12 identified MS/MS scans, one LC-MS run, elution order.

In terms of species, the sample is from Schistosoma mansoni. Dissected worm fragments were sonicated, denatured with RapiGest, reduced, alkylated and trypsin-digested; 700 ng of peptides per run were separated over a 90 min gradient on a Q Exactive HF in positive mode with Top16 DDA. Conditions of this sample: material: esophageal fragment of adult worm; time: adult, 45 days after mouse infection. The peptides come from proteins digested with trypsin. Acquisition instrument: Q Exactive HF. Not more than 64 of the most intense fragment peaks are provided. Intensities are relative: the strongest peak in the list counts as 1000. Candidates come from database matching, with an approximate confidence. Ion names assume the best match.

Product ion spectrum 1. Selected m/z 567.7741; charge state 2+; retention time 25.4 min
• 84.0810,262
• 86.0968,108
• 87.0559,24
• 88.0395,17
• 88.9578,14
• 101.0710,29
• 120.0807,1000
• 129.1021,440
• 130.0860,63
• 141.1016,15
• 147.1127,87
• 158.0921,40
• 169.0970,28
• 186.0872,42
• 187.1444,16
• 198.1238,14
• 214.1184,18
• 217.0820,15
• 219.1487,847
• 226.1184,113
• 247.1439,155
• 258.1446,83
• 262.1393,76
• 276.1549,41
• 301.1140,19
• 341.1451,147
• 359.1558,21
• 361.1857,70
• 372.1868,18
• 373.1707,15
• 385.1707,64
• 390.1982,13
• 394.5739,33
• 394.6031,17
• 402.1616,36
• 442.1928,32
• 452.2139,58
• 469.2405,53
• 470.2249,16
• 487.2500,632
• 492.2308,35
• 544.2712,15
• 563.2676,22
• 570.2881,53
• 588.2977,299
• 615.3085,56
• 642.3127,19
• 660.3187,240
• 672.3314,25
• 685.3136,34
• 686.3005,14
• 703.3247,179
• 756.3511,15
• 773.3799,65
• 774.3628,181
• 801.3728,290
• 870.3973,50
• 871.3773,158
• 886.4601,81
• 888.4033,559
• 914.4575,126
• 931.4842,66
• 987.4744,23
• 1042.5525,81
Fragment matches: y1 at 147.1127, y2 at 262.1393, y3 at 390.1982, y4 at 487.2500, y5 at 588.2977, y6 at 703.3247, y7 at 774.3628, y8 at 888.4033, y9 at 987.4744, b2 at 247.1439, b3 at 361.1857, y1-H2O at 129.1021, y1-NH3 at 130.0860, y3-H2O at 372.1868, y3-NH3 at 373.1707, y4-H2O at 469.2405, y4-NH3 at 470.2249, y5-H2O at 570.2881, y6-H2O at 685.3136, y6-NH3 at 686.3005, y7-H2O at 756.3511, y8-H2O at 870.3973, y8-NH3 at 871.3773, a2 at 219.1487, internal NA-CO at 158.0921, internal NA at 186.0872, internal PQ-CO at 198.1238, internal VN at 214.1184, internal DT at 217.0820, internal PQ at 226.1184, internal NAD at 301.1140, internal PQD at 341.1451, internal ADTP at 385.1707, internal NADT at 402.1616, internal DTPQ at 442.1928, K-NH3 immonium at 84.0810, N immonium at 87.0559, D immonium at 88.0395, Q immonium at 101.0710, F immonium at 120.0807
Candidate: FVNADTPQDK, high
Likely also present: TIREDGELKPATDEK/3 at m/z 567.96, with y2 at 276.1549, y4 at 492.2308, y5 at 563.2676, b5 at 615.3085, y6 at 660.3187, b6 at 672.3314, b7 at 801.3728, b8 at 914.4575, b9 at 1042.5525

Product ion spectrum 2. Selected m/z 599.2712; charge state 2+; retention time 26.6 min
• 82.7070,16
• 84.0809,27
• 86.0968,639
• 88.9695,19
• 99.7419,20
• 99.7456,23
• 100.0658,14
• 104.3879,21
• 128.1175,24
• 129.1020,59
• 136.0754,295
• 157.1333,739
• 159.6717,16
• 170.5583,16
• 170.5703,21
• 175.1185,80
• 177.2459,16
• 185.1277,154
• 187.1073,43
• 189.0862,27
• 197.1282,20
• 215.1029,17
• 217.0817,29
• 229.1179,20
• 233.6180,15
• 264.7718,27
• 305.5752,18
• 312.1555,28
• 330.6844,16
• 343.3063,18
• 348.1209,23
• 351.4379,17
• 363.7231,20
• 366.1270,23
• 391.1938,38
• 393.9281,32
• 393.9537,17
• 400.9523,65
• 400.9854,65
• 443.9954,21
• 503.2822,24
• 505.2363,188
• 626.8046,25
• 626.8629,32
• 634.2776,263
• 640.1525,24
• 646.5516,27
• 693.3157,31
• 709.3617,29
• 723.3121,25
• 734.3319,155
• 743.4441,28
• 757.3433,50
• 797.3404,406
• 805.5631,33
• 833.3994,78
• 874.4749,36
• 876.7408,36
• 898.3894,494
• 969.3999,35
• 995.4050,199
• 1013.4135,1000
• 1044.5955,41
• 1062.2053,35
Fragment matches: y1 at 175.1185, y3 at 391.1938, y4 at 505.2363, y5 at 634.2776, y6 at 797.3404, y7 at 898.3894, y8 at 1013.4135, b2 at 185.1277, y8-H2O at 995.4050, a2 at 157.1333, internal DT-CO at 189.0862, internal DT at 217.0817, internal ID at 229.1179, L/I immonium at 86.0968, Y immonium at 136.0754
Candidate: AIDTYENSER, high

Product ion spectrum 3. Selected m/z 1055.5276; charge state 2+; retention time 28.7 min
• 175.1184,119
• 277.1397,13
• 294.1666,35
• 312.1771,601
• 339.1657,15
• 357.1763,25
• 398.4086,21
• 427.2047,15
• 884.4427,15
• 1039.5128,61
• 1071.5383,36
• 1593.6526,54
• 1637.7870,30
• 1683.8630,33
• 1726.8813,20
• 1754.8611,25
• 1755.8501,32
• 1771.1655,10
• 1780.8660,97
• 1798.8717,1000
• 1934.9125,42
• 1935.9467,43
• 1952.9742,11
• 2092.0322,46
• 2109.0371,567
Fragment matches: y1 at 175.1184, y2 at 312.1771, y3 at 427.2047, y9 at 1039.5128, b3 at 357.1763, b9 at 1071.5383, b15 at 1683.8630, b16 at 1798.8717, b17 at 1935.9467, y2-H2O at 294.1666, y14-NH3 at 1637.7870, b3-H2O at 339.1657, b16-H2O at 1780.8660
Candidate: EVQVTQTERPVVTSEDHR, fairly high

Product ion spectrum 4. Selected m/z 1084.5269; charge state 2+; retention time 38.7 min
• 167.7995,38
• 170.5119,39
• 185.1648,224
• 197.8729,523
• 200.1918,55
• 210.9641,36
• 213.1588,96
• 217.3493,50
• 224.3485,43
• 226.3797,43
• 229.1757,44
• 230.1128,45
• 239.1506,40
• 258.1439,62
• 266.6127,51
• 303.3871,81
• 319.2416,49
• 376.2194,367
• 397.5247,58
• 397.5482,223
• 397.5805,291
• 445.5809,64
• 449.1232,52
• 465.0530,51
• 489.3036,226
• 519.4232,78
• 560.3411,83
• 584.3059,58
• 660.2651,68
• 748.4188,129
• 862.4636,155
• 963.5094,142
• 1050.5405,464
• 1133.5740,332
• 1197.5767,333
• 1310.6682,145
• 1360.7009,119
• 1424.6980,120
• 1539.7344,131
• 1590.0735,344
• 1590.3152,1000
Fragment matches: y3 at 376.2194, y4 at 489.3036, y5 at 560.3411, y7 at 748.4188, y8 at 862.4636, y9 at 963.5094, y10 at 1050.5405, y11 at 1197.5767, y12 at 1310.6682, y13 at 1424.6980, y14 at 1539.7344, b2 at 213.1588, y2-NH3 at 258.1439, y11-CH4SO at 1133.5740, y13-CH4SO at 1360.7009, a2 at 185.1648, internal TQ at 230.1128
Candidate: LVSGSGGADNLM(+15.99)STNSTALTQK, high

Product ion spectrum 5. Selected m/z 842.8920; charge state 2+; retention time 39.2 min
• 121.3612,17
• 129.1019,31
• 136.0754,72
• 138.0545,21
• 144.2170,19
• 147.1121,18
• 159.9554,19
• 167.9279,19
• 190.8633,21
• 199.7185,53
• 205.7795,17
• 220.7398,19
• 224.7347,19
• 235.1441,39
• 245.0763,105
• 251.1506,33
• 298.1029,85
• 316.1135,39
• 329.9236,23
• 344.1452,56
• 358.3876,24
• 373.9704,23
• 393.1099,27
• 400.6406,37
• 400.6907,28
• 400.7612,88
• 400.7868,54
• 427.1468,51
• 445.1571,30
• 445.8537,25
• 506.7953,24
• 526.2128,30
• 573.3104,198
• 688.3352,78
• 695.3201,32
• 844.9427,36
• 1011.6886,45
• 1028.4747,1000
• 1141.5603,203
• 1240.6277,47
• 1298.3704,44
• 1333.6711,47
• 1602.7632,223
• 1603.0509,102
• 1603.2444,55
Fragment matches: y5 at 573.3104, y6 at 688.3352, y9 at 1028.4747, y10 at 1141.5603, y11 at 1240.6277, b3 at 316.1135, b4 at 445.1571, b3-H2O at 298.1029, b4-H2O at 427.1468, b5-H2O at 526.2128, internal DE at 245.0763, internal DEV at 344.1452
Candidate: EADEVLPNEDGVNQR, fairly high

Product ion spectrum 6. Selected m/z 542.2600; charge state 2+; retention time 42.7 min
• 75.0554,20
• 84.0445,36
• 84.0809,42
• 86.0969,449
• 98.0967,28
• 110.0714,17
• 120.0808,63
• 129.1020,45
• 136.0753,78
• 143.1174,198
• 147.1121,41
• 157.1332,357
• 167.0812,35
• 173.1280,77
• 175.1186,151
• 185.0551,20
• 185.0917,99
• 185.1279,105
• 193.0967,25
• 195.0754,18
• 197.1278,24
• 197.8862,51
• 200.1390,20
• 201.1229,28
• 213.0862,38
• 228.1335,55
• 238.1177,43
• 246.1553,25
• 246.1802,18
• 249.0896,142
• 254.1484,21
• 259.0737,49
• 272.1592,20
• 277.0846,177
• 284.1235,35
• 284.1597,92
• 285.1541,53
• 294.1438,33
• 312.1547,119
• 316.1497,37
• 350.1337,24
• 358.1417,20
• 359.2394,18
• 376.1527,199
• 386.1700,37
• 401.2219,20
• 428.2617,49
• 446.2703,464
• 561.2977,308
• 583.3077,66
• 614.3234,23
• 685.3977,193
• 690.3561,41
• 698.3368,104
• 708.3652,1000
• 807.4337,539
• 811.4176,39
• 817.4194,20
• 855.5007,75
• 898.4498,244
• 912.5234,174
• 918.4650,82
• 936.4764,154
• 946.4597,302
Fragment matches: y1 at 175.1186, y2 at 246.1553, y3 at 359.2394, y4 at 446.2703, y5 at 561.2977, y6 at 708.3652, y7 at 807.4337, y8 at 936.4764, b2 at 277.0846, b3 at 376.1527, y4-H2O at 428.2617, y6-H2O at 690.3561, y8-H2O at 918.4650, b2-CH4SO at 213.0862, b2-H2O at 259.0737, b3-CH4SO at 312.1547, b3-H2O at 358.1417, a2 at 249.0896, internal SI-CO at 173.1280, internal SI at 201.1229, internal DSI at 316.1497, internal FDS at 350.1337, E-H2O immonium at 84.0445, L/I immonium at 86.0969, F immonium at 120.0808
Candidate: M(+15.99)EVFDSIAR, high
Likely also present: AISLDSSYVK/2 at m/z 541.79, with y1 at 147.1121, b2 at 185.1279, y2 at 246.1802, b3 at 272.1592, y5 at 583.3077, y6 at 698.3368, y7 at 811.4176, y8 at 898.4498

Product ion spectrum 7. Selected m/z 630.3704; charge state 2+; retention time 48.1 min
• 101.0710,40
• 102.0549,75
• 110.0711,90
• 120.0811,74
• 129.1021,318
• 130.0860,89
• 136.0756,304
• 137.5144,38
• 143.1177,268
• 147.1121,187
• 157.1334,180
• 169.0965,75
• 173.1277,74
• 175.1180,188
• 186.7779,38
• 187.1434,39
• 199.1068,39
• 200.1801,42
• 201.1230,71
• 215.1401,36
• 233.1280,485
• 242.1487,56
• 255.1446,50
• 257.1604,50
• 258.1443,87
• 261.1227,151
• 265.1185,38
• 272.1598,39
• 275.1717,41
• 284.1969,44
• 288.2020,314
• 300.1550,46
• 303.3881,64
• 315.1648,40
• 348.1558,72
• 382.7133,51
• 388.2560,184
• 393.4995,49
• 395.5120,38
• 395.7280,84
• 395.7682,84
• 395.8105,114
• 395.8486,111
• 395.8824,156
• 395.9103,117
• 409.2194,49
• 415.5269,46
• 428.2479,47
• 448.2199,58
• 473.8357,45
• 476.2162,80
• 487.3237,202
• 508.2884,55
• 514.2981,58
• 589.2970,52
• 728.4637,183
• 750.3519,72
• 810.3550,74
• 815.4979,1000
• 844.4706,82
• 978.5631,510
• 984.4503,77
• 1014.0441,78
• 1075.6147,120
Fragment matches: y1 at 147.1121, y2 at 275.1717, y3 at 388.2560, y4 at 487.3237, y7 at 728.4637, y8 at 815.4979, y9 at 978.5631, y10 at 1075.6147, b6 at 589.2970, y1-H2O at 129.1021, y1-NH3 at 130.0860, y2-H2O at 257.1604, y2-NH3 at 258.1443, a2 at 157.1334, internal AP at 169.0965, internal PY-CO at 233.1280, internal LQ at 242.1487, internal PY at 261.1227, internal AIV at 284.1969, internal PYS at 348.1558, internal PYSGA at 476.2162, Q immonium at 101.0710, Y immonium at 136.0756
Candidate: IAPYSGAIVLQK, high

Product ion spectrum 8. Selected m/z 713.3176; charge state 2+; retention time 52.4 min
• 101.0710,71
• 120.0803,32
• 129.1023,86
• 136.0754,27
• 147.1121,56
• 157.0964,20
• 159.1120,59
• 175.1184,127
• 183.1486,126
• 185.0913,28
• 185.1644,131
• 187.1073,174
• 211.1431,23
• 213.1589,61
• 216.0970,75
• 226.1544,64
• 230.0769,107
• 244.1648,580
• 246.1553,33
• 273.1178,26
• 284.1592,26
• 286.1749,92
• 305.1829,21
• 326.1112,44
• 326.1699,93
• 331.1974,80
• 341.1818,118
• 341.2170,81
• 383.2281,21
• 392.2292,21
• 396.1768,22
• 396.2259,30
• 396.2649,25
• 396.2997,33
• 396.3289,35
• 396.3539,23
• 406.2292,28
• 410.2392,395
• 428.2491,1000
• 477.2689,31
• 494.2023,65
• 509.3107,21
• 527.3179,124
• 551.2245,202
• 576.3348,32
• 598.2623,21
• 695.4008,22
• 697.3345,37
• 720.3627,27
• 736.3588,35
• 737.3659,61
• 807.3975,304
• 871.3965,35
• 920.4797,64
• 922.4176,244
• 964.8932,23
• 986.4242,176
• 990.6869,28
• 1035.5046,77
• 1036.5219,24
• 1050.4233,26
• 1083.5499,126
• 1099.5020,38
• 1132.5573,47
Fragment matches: y1 at 175.1184, y4 at 598.2623, y5 at 697.3345, y7 at 871.3965, y8 at 986.4242, y9 at 1099.5020, b2 at 230.0769, y6-CH4SO at 720.3627, y9-CH4SO at 1035.5046, y10-CH4SO at 1132.5573, F immonium at 120.0803
Candidate: DNPLDSSVEFM(+15.99)R, fairly high
Likely also present: VIQYLAC(+57.02)VATSAK/2 at m/z 712.38, with y1 at 147.1121, b2 at 213.1589, y3 at 305.1829, b3 at 341.2170, y4 at 406.2292, y5 at 477.2689, y6 at 576.3348, y8 at 807.3975, y9 at 920.4797, y10 at 1083.5499

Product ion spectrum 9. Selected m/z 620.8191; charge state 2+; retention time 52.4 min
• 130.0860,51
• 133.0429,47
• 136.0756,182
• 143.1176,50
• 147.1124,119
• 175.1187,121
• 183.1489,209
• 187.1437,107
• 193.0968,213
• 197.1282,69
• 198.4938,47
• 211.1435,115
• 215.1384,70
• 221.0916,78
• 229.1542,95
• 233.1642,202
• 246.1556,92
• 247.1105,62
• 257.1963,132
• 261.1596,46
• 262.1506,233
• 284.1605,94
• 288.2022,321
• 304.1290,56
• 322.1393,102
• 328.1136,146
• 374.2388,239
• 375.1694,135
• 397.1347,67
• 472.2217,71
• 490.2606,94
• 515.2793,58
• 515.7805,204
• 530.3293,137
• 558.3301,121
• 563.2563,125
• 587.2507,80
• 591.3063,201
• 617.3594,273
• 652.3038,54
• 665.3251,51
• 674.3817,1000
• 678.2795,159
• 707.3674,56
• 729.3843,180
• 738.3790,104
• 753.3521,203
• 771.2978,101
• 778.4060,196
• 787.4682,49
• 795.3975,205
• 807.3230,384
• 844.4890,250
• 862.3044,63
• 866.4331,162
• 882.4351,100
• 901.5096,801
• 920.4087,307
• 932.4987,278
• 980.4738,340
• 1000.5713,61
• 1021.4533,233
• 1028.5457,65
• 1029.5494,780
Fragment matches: y1 at 175.1187, y2 at 246.1556, y5 at 652.3038, y6 at 753.3521, y7 at 866.4331, y8 at 980.4738, b2 at 261.1596, a2 at 233.1642, Y immonium at 136.0756
Candidate: LFNLTYQDAR, fairly high
Likely also present: IC(+57.02)TPDDC(+57.02)VGGLGSGVGGLK/3 at m/z 621.30, with y1 at 147.1124, y4 at 374.2388, b3 at 375.1694, b4 at 472.2217, y6 at 530.3293, b5 at 587.2507, y7 at 617.3594, y8 at 674.3817, y9 at 787.4682, y10 at 844.4890, b7 at 862.3044, y11 at 901.5096, y12 at 1000.5713

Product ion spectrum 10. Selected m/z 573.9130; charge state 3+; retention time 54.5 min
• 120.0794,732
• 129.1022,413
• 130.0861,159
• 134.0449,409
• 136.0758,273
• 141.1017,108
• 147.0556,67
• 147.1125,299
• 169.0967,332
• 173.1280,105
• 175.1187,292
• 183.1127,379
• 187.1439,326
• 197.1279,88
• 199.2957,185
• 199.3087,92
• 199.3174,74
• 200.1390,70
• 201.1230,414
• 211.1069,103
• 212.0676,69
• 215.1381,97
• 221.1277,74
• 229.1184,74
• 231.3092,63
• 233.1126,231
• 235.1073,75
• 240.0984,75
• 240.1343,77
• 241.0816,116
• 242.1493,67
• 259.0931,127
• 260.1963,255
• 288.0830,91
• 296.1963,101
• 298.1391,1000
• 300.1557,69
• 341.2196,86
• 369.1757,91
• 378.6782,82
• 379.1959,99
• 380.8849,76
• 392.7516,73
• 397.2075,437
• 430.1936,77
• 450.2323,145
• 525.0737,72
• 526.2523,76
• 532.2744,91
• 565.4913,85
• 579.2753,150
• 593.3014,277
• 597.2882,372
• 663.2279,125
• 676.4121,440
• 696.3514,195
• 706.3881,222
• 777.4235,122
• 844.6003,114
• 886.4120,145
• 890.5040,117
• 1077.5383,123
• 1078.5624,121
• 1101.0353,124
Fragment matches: y1 at 134.0449, y2 at 233.1126, b2 at 229.1184, b3 at 300.1557, b4 at 397.2075, b6 at 597.2882, b7 at 696.3514, b2-H2O at 211.1069, b4-H2O at 379.1959, b5-H2O at 450.2323, b6-H2O at 579.2753, a2 at 201.1230, internal APA at 240.1343, internal DDG at 288.0830, internal PAE at 298.1391, internal APAE at 369.1757
Candidate: EVAPAEVVDDGM(+15.99)EEVD, fairly high
Likely also present: EQLAIAEFAR/2 at m/z 574.31, with y1 at 175.1187, y5 at 593.3014, y6 at 706.3881, y7 at 777.4235, y8 at 890.5040

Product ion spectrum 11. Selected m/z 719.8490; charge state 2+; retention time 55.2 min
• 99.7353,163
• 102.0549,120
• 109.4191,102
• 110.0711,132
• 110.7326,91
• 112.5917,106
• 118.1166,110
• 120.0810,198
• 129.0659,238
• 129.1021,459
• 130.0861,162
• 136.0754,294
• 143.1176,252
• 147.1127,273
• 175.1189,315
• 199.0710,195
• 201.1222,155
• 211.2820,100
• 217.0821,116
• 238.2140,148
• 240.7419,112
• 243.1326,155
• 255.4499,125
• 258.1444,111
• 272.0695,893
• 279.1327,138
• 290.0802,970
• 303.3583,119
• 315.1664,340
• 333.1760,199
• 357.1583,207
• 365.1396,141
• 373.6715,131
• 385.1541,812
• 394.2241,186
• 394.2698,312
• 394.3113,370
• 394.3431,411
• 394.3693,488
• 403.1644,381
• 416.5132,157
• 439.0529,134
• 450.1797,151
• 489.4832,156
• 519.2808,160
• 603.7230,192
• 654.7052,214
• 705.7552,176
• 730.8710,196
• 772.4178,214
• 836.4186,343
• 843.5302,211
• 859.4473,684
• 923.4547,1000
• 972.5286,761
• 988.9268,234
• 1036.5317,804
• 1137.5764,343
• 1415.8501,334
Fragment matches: y1 at 147.1127, y3 at 333.1760, y5 at 519.2808, y8 at 836.4186, y9 at 923.4547, y10 at 1036.5317, b2 at 290.0802, b3 at 403.1644, y1-H2O at 129.1021, y1-NH3 at 130.0861, y3-H2O at 315.1664, y8-CH4SO at 772.4178, y9-CH4SO at 859.4473, b2-H2O at 272.0695, b3-H2O at 385.1541, a1 at 102.0549, internal LSG at 258.1444
Candidate: EC(+57.02)ILSGLM(+15.99)SVEGK, high

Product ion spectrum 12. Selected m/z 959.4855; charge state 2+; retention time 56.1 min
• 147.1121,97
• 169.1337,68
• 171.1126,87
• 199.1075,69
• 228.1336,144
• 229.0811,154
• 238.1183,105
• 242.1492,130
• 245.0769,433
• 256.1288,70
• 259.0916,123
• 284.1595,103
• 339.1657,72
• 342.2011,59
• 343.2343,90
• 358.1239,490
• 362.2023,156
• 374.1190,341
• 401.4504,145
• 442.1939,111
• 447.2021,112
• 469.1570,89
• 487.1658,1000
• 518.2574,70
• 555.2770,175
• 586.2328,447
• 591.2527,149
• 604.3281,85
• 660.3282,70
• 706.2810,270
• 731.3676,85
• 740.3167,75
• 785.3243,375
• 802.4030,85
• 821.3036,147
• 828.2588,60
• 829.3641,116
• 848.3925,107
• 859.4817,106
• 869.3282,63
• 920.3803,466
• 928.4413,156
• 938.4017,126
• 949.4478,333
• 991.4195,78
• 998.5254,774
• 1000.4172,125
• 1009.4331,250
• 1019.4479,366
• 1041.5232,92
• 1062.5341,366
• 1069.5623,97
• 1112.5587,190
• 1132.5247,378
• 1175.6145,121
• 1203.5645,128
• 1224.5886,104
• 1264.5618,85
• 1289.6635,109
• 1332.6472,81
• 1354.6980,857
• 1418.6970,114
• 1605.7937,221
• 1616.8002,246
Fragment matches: y1 at 147.1121, y3 at 362.2023, y5 at 604.3281, y7 at 848.3925, y8 at 949.4478, y9 at 1062.5341, y10 at 1175.6145, y11 at 1289.6635, y12 at 1418.6970, y14 at 1616.8002, b3-H2O at 284.1595
Candidate: STIPTENLLTEDEISQK, fairly high